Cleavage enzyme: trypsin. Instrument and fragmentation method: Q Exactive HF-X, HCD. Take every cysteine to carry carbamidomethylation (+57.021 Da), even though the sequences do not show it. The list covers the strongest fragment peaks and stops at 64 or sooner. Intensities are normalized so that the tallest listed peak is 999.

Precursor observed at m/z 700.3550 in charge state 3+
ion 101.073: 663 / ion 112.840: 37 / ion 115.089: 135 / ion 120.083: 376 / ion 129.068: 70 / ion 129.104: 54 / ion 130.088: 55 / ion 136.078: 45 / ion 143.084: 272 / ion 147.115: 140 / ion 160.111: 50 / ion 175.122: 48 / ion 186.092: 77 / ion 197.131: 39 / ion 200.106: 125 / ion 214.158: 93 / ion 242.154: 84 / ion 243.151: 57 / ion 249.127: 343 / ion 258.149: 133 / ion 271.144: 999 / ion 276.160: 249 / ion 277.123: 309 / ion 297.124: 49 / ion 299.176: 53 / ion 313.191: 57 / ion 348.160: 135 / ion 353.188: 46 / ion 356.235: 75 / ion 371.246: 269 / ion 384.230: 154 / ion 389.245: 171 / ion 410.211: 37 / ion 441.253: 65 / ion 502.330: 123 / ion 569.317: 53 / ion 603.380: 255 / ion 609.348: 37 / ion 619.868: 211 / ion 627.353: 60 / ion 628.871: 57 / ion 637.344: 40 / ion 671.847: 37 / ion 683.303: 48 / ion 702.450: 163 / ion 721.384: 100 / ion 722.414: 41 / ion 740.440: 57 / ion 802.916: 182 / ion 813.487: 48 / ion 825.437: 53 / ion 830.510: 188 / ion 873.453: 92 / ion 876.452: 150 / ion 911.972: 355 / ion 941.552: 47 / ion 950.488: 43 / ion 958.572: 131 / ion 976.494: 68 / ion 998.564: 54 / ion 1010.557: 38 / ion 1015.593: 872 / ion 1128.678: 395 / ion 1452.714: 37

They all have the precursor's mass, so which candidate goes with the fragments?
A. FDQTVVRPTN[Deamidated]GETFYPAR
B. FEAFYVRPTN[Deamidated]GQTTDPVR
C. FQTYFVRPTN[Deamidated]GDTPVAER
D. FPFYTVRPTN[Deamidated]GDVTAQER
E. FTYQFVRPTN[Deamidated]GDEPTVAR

B, that is, FEAFYVRPTN[Deamidated]GQTTDPVR.

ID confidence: highly likely, 95%
Ions assigned:
imm. Q: 101.073
imm. F: 120.083
imm. Y: 136.078
y1: 175.122
a2: 249.127
b2: 277.123
b3: 348.160
y3: 371.246
internal FYV: 410.211
y5-18: 569.317
y12^2: 671.847
y13^2: 721.384
y14^2: 802.916
y8: 873.453
y15^2: 876.452
y16^2: 911.972
y17^2: 976.494